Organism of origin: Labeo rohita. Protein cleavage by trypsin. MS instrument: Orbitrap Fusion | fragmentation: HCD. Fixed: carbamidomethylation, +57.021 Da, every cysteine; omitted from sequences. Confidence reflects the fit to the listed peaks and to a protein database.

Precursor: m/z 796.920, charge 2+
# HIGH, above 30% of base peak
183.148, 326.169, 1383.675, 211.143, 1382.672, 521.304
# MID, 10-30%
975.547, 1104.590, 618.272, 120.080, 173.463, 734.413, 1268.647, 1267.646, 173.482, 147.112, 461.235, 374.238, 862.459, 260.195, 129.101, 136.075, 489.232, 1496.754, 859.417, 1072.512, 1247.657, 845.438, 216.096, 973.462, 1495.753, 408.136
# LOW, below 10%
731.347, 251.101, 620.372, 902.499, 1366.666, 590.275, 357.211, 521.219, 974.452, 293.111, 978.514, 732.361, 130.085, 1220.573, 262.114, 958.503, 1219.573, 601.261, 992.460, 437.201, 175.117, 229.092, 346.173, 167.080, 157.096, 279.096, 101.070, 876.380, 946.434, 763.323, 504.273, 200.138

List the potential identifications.
1. PLDYELQNVFNLK - firm

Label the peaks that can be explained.
147.11 → y1
260.20 → y2
374.24 → y3
521.30 → y4
620.37 → y5
734.41 → y6
862.46 → y7
975.55 → y8
1104.59 → y9
1267.65 → y10
1382.67 → y11
1495.75 → y12
211.14 → b2
326.17 → b3
489.23 → b4
618.27 → b5
731.35 → b6
859.42 → b7
973.46 → b8
1072.51 → b9
1219.57 → b10
129.10 → y1-H2O
130.09 → y1-NH3
357.21 → y3-NH3
504.27 → y4-NH3
845.44 → y7-NH3
183.15 → a2
461.24 → a4
590.28 → a5
251.10 → internal DY-CO
262.11 → internal FN
279.10 → internal DY
293.11 → internal YE
408.14 → internal DYE
521.22 → internal LDYE
101.07 → imm(Q)
120.08 → imm(F)
136.08 → imm(Y)
1220.57 → b10 M+1
1268.65 → y10 M+1
1383.68 → y11 M+1
1496.75 → y12 M+1

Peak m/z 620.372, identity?
m/z 620.372 corresponds to y5, i.e. the last 5 residues (VFNLK), charge 1+.